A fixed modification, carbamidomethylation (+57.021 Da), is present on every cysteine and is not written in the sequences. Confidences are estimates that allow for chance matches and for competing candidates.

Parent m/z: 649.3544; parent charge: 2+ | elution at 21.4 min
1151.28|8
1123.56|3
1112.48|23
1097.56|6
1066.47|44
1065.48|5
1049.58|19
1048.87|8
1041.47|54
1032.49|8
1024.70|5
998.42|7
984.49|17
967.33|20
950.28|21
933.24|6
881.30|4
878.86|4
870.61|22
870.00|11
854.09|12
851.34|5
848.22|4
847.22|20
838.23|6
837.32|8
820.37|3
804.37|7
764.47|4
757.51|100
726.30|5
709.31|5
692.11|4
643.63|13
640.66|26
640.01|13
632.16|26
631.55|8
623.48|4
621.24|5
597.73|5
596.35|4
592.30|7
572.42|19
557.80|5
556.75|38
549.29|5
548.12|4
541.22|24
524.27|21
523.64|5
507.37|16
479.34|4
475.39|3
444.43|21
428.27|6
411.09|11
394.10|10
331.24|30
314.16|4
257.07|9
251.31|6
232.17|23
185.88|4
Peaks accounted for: b2+ at 185.88, y2+ at 232.17, b3+ at 257.07, y3+ at 331.24, b5-NH3+ at 411.09, b5+ at 428.27, y4+ at 444.43, b6-NH3+ at 524.27, b6+ at 541.22, y11++ at 556.75, y5+ at 572.42, y12++ at 592.30, p-H2O++ at 640.66, b8-NH3+ at 709.31, b8+ at 726.30, y7+ at 757.51, b9-NH3+ at 837.32, y8+ at 870.61, b10+ at 967.33, y9+ at 984.49, y10+ at 1041.47, b11-NH3+ at 1049.58, b11+ at 1066.47, y11+ at 1112.48, b12+ at 1123.56
Proposed peptide: NAAGNINAQIVGR (prob. 99%)
Chemical formula: C53H92N20O18
Calculated mass: 1296.6898 Da
Explained intensity: 65%
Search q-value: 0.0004
From protein: Aldehyde-alcohol dehydrogenase (adhE, A0A136WFY6)
Location: 302-314
Organism: Anaerotignum neopropionicum
Precursor neutral mass: 1296.694 Da
Peptide ends: one end was not made by the enzyme
Residues the ladder does not order: N7-A8

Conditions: The study's record names Acetobacterium wieringae and Anaerotignum neopropionicum DSM 3847. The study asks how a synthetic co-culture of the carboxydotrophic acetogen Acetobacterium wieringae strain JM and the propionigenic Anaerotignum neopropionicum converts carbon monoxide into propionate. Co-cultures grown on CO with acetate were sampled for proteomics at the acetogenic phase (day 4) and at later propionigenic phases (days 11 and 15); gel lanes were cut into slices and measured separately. Sample details: strain: Acetobacterium wieringae strain JM + Anaerotignum neopropionicum DSM 3847; material: cell pellet; treatment: carbon monoxide with 20 mM acetate; medium: basal medium with 1 mM formate, 0.1 g/L yeast extract, 20 mM acetate, CO/N2/CO2 (50:30:20) headspace; time: day 15; extract: SDS lysate, in-gel trypsin digest; fraction: gel slice 1. The peptides result from digestion with trypsin. Instrument: LTQ Orbitrap (fragmentation by CID). Expect fragment mass errors of up to 0.5 m/z.